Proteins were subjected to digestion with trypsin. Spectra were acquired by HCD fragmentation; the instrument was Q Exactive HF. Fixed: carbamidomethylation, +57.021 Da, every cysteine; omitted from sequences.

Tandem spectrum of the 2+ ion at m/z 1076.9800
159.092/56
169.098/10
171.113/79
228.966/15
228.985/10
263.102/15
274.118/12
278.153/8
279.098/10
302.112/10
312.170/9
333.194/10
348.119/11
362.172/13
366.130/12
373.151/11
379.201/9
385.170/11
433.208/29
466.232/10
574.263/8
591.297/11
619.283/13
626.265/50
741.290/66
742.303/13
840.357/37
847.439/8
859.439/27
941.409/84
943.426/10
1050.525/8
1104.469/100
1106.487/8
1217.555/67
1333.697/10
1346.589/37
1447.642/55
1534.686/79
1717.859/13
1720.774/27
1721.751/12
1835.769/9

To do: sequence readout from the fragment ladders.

With a charge of 2+, the precursor at m/z 1076.9800 amounts to 2151.945 Da as a neutral molecule.

Beginning at water plus a proton (19.018), read the y ions from the C-terminus:
y2 278.153: +259.135 = possibly K + M
y3 379.201: +101.048 = T
y4 466.232: +87.031 = S
y5 626.265: +160.033 = C(+57.02)
y6 741.290: +115.025 = D
y7 840.357: +99.067 = V
y8 941.409: +101.052 = T
y9 1104.469: +163.060 = Y
y10 1217.555: +113.086 = L/I
y11 1346.589: +129.034 = E
y12 1447.642: +101.053 = T
y13 1534.686: +87.044 = S
y14 1720.774: +186.088 = W
From: last y ion; to: whole peptide (MH+); difference: 432.18 = a gap that this step does not resolve

In the b series, reading runs from the N-terminus and begins at a proton (1.007):
b2 171.113: +170.106 = possibly A + V, or G + L/I
b4 433.208: +262.095 = possibly D + F, or M + M
b5 619.283: +186.075 = W

Reading, N- to C-terminus: [170.106 Da][262.095 Da]WSTELYTVDCST[259.135 Da] (unresolved stretches are given as masses). L is written for L/I.

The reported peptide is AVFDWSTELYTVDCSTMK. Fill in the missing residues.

170.106 Da is AV, whose residues add up to 170.106.
262.095 Da is FD, whose residues add up to 262.095.
259.135 Da is MK, whose residues add up to 259.135.
Total: 2151.949 Da calculated, 2151.945 Da from the precursor.

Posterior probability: 99%
Peaks accounted for: 278.153 y2+ +MK; 379.201 y3+ +T; 466.232 y4+ +S; 626.265 y5+ +C; 741.290 y6+ +D; 840.357 y7+ +V; 941.409 y8+ +T; 1104.469 y9+ +Y; 1217.555 y10+ +L; 1346.589 y11+ +E; 1447.642 y12+ +T; 1534.686 y13+ +S; 1720.774 y14+ +W; 1835.769 y15+ +D; 171.113 b2+ +AV; 433.208 b4+ +FD; 619.283 b5+ +W; 362.172 y3-NH3+; 263.102 int(FD); 274.118 int(WS); 302.112 int(DW); 159.092 immonium W